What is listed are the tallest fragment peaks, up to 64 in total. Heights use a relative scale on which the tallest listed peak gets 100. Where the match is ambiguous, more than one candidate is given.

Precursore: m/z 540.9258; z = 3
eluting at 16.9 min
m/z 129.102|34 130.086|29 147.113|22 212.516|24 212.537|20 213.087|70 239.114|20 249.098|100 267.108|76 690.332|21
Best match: [+42.0106]-SHPDITTHQTQGEK
Estimated confidence: low, 60%
Precursor neutral mass: 1619.756 Da
Matched peaks:
147.113  y1
690.332  y6
267.108  b2
129.102  y1-H2O
130.086  y1-NH3
249.098  b2-H2O
239.114  a2
213.087  int PD

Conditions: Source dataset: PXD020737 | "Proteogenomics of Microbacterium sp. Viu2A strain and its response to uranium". Species of origin: Microbacterium sp. Conditions of this sample: strain: Viu2A. Protein cleavage by trypsin. These spectra were measured on Q Exactive HF.